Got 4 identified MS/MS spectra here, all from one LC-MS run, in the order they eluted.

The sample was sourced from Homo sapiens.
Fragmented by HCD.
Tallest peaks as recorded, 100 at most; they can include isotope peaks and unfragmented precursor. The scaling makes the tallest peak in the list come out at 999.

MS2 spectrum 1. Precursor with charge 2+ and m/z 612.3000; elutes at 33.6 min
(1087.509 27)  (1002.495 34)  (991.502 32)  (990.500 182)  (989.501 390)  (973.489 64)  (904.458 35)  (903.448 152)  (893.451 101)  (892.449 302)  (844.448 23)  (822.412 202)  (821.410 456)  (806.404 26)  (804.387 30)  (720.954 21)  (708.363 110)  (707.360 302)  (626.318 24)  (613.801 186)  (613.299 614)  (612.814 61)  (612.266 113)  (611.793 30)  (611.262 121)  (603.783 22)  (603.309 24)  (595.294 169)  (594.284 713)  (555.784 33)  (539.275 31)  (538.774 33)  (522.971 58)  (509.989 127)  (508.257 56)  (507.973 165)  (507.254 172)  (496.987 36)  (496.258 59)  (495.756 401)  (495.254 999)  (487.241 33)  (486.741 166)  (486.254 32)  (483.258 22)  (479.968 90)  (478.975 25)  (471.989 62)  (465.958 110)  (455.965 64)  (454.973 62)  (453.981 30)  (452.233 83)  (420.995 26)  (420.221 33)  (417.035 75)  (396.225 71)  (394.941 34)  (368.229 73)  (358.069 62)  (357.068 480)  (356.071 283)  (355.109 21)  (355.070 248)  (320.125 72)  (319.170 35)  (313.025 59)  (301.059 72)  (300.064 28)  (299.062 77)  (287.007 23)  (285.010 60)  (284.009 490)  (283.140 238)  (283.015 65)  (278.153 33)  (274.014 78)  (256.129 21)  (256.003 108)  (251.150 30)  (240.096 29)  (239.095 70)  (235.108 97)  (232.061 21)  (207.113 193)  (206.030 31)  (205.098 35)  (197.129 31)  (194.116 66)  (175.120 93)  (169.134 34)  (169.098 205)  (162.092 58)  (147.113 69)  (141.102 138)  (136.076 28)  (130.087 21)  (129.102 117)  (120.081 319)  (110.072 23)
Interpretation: FSPANLSSTGSR
P(correct): 90%
Intensity explained: 52%
Observed mass: 1222.585 Da
Matched peaks: y10++ = 495.254 | y6+ = 594.284 | y8+ = 821.410 | y10++ isotope = 495.756 | y10+ = 989.501 | Imm-F = 120.081 | y7+ = 707.360 | y9+ = 892.449 | PAN internal = 283.140 | PA internal = 169.098 | y8+ isotope = 822.412 | a2+ = 207.113 | y10+ isotope = 990.500 | y5+ = 507.254 | y10-NH3++ = 486.741 | PA-CO internal = 141.102 | y7+ isotope = 708.363 | y9+ isotope = 893.451 | b2+ = 235.108 | y1+ = 175.120 | PANL internal = 396.225 | y10++ 2nd isotope = 496.258 | y5+ isotope = 508.257 | y3+ = 319.170 | y11++ = 538.774 | y4+ = 420.221 | y10-NH3++ isotope = 487.241 | y10+ 2nd isotope = 991.502 | y10-H2O++ = 486.254 | y11++ isotope = 539.275 | b8+ = 804.387 | PANLS internal = 483.258 | SPA internal = 256.129

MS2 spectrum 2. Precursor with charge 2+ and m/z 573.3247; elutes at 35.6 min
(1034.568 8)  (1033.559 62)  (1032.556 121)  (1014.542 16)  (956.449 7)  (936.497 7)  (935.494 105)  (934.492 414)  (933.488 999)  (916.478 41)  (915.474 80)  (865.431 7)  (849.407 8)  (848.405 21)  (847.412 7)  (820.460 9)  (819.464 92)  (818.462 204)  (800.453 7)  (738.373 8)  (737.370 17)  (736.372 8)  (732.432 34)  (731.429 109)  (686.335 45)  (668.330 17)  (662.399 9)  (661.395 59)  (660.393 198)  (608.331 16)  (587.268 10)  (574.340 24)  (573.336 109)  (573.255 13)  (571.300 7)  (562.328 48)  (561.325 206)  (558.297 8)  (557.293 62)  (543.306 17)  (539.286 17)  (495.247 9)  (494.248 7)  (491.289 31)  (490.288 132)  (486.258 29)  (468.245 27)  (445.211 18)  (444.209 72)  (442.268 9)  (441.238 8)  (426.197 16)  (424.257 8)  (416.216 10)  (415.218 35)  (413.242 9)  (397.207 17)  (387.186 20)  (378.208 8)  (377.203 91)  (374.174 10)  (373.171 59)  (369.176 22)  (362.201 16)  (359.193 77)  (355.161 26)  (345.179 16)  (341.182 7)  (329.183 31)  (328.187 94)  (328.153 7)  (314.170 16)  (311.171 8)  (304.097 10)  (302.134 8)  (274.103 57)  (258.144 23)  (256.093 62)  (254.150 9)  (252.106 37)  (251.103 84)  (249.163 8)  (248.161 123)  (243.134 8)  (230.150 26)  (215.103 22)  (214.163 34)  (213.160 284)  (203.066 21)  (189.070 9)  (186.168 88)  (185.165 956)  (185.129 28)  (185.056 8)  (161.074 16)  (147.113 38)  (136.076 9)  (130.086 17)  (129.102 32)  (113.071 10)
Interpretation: LVDSAVALETK
P(correct): 99%
Intensity explained: 86%
Observed mass: 1144.635 Da
Matched peaks: y9+ = 933.488 | a2+ = 185.165 | y9+ isotope = 934.492 | b2+ = 213.160 | y5+ = 561.325 | y8+ = 818.462 | y6+ = 660.393 | y4+ = 490.288 | y2+ = 248.161 | y10+ = 1032.556 | y7+ = 731.429 | y9+ 2nd isotope = 935.494 | b3+ = 328.187 | y8+ isotope = 819.464 | y3+ = 377.203 | a2+ isotope = 186.168 | y9-H2O+ = 915.474 | y3-H2O+ = 359.193 | y10+ isotope = 1033.559 | DSA-H2O internal = 256.093 | VDSA internal = 373.171 | y6+ isotope = 661.395 | DSA internal = 274.103 | y5+ isotope = 562.328 | y9-H2O+ isotope = 916.478 | y1+ = 147.113 | b4+ = 415.218 | y7+ isotope = 732.432 | b2+ isotope = 214.163 | y1-H2O+ = 129.102 | y4+ isotope = 491.289 | SAVA internal = 329.183 | b5+ = 486.258 | AL internal = 185.129 | b5-H2O+ = 468.245 | y2-H2O+ = 230.150 | SAV internal = 258.144 | VD internal = 215.103 | DS internal = 203.066 | b4-H2O+ = 397.207 | y1-NH3+ = 130.086 | ALE internal = 314.170 | y10-H2O+ = 1014.542 | VDSA internal isotope = 374.174 | y6+ 2nd isotope = 662.399 | VALE internal = 413.242 | DS-H2O internal = 185.056 | y2+ isotope = 249.163 | LE internal = 243.134 | y3+ isotope = 378.208 | VDS internal = 302.134 | y10+ 2nd isotope = 1034.568 | y8-H2O+ = 800.453 | y9+ 3rd isotope = 936.497

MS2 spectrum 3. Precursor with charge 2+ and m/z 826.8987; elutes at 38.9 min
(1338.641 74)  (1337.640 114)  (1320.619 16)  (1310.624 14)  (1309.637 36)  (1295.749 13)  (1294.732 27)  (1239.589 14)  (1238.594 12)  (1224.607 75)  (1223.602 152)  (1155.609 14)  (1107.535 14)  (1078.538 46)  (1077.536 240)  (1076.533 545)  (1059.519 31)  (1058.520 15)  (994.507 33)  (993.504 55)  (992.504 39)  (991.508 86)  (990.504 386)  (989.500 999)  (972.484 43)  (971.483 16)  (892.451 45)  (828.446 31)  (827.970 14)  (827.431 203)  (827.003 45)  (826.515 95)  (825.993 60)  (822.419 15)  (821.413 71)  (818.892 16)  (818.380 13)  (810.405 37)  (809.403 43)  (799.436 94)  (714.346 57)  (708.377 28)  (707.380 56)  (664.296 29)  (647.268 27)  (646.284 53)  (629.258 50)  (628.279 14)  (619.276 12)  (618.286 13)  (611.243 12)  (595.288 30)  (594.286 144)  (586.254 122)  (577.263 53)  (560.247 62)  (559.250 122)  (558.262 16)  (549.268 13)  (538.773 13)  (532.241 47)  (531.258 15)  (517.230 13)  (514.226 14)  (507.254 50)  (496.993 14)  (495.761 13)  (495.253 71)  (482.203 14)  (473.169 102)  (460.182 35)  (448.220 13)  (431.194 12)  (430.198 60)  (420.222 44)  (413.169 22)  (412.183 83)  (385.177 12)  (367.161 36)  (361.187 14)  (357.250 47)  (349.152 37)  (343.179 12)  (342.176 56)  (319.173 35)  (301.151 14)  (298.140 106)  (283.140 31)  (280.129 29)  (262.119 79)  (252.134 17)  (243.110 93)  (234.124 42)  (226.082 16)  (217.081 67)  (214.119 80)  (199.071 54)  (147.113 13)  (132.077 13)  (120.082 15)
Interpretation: ESVNFSPANLSSTGSR
P(correct): 99%
Intensity explained: 70%
Observed mass: 1651.783 Da
Matched peaks: y10+ = 989.500 | y11+ = 1076.533 | y10+ isotope = 990.504 | y11+ isotope = 1077.536 | y12+ = 1223.602 | y6+ = 594.286 | b5-H2O+ = 559.250 | y13+ = 1337.640 | b3-H2O+ = 298.140 | y10+ 2nd isotope = 991.508 | b4-H2O+ = 412.183 | VN internal = 214.119 | NF internal = 262.119 | y12+ isotope = 1224.607 | y13+ isotope = 1338.641 | y8+ = 821.413 | y10++ = 495.253 | b2+ = 217.081 | b4+ = 430.198 | y7+ = 707.380 | b2-H2O+ = 199.071 | b6-H2O+ = 646.284 | b5+ = 577.263 | y5+ = 507.254 | y11+ 2nd isotope = 1078.538 | y9+ = 892.451 | y4+ = 420.222 | y10-NH3+ = 972.484 | NF-CO internal = 234.124 | y10+ 3rd isotope = 992.504 | NFS internal = 349.152 | y3+ = 319.173 | b10+ = 1059.519 | PAN internal = 283.140 | y6+ isotope = 595.288 | b6+ = 664.296 | b6-NH3+ = 647.268 | b4-NH3+ = 413.169 | y10-H2O+ = 971.483 | y13-NH3+ = 1320.619 | y11-H2O+ = 1058.520 | y8+ isotope = 822.419 | Imm-F = 120.082 | SVN internal = 301.151 | VNF internal = 361.187 | SVNF internal = 448.220 | y11++ = 538.773 | precursor-NH3++ = 818.380 | a5+ = 549.268

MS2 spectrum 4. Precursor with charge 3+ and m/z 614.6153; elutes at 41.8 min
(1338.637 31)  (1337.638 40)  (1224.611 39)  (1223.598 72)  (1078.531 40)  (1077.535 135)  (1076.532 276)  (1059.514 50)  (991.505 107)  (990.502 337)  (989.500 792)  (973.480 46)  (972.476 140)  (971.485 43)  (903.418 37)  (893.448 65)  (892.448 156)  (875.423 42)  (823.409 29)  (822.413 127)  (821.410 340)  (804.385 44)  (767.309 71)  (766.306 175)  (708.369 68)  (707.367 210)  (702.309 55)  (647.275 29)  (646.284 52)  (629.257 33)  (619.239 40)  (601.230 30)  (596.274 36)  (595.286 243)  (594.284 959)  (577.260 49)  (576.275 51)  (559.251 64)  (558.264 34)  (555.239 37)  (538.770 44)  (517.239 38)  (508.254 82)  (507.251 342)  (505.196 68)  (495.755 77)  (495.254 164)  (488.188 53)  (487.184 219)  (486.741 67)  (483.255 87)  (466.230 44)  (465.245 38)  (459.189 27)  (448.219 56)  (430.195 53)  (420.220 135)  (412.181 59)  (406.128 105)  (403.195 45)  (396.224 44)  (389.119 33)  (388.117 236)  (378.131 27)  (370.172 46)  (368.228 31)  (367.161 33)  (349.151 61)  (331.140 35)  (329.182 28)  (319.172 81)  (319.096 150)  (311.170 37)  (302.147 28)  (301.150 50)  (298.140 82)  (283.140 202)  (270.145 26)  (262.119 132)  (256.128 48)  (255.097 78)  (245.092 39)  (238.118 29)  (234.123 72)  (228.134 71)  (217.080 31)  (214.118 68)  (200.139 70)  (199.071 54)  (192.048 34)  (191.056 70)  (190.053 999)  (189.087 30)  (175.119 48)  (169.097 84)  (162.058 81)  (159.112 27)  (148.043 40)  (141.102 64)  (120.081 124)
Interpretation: (ac)-M(ox)ESVNFSPANLSSTGSR
P(correct): 99%
Intensity explained: 92%
Observed mass: 1840.824 Da
Matched peaks: b1+ = 190.053 | y6+ = 594.284 | y10+ = 989.500 | y5+ = 507.251 | y8+ = 821.410 | y10+ isotope = 990.502 | y11+ = 1076.532 | y6+ isotope = 595.286 | b3-H2O+ = 388.117 | b4-H2O+ = 487.184 | y7+ = 707.367 | PAN internal = 283.140 | b6+ = 766.306 | y10++ = 495.254 | y9+ = 892.448 | b2+ = 319.096 | y10-NH3+ = 972.476 | y11+ isotope = 1077.535 | y4+ = 420.220 | NF internal = 262.119 | y8+ isotope = 822.413 | Imm-F = 120.081 | y10+ 2nd isotope = 991.505 | b3+ = 406.128 | PANLS internal = 483.255 | PA internal = 169.097 | y5+ isotope = 508.254 | a1+ = 162.058 | y3+ = 319.172 | b2-CH4SO+ = 255.097 | y10++ isotope = 495.755 | NF-CO internal = 234.123 | y12+ = 1223.598 | b6+ isotope = 767.309 | NL internal = 228.134 | b1+ isotope = 191.056 | NL-CO internal = 200.139 | VN internal = 214.118 | b4+ = 505.196 | y7+ isotope = 708.369 | y10-NH3++ = 486.741 | y9+ isotope = 893.448 | PA-CO internal = 141.102 | NFS internal = 349.151 | SVNF internal = 448.219 | b6-CH4SO+ = 702.309 | ES-H2O internal = 199.071 | b4-H2O+ isotope = 488.188 | ESVN internal = 430.195 | y6-H2O+ = 576.275 | SVN internal = 301.150 | y11-NH3+ = 1059.514 | y6-NH3+ = 577.260 | y1+ = 175.119 | SPA internal = 256.128 | y10-NH3+ isotope = 973.480 | SPAN internal = 370.172 | y4-NH3+ = 403.195 | PANL internal = 396.224 | y11++ = 538.770 | y8-NH3+ = 804.385 | y10-H2O+ = 971.485 | y9-NH3+ = 875.423 | b5+ = 619.239 | y13+ = 1337.638 | y11+ 2nd isotope = 1078.531 | y12+ isotope = 1224.611 | b5-CH4SO+ = 555.239 | NFS-H2O internal = 331.140 | b3-H2O+ isotope = 389.119 | ES internal = 217.080 | y13+ isotope = 1338.637 | ST internal = 189.087 | b5-H2O+ = 601.230 | SPA-H2O internal = 238.118 | y3-NH3+ = 302.147 | a3+ = 378.131